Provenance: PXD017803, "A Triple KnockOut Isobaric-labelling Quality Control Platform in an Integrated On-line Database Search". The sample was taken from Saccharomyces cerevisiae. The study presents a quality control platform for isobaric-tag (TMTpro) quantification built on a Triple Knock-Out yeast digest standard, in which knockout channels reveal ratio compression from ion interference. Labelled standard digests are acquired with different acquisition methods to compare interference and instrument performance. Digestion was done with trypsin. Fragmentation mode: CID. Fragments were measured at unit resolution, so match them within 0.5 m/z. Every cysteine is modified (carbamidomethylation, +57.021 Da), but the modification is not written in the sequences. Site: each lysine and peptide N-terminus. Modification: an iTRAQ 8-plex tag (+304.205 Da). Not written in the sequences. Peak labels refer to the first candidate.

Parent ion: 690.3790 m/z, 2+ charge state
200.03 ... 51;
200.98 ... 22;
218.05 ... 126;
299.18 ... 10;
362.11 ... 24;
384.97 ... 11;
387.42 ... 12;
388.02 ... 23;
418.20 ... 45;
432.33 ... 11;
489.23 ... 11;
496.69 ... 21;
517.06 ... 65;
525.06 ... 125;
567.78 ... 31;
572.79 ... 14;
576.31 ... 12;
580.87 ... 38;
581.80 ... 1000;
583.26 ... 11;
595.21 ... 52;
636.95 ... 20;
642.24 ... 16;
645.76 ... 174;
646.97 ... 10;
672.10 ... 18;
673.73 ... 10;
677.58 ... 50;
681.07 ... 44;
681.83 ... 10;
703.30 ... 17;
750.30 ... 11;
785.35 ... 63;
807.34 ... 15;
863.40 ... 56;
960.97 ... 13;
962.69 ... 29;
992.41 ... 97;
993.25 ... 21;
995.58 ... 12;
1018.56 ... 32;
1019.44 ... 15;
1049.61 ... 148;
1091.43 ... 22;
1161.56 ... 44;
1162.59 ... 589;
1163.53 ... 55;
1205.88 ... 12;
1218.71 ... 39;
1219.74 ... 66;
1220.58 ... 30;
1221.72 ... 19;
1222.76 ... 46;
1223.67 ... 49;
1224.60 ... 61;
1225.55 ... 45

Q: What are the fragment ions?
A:
m/z 218.05: y2
m/z 388.02: y4
m/z 517.06: y5
m/z 418.20: b1
m/z 576.31: b3
m/z 863.40: b5
m/z 992.41: b6
m/z 1049.61: b7
m/z 1162.59: b8
m/z 200.03: y2-H2O
m/z 993.25: b6 iso1
m/z 1163.53: b8 iso1

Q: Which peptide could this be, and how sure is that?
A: IASTWEGIQA (0.99)

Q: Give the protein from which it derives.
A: Transaldolase (TAL1, P15019), residues 145 to 154; number of other genes with the same peptide: 1.

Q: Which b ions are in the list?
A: b1, b3, b5, b6, b7 and b8.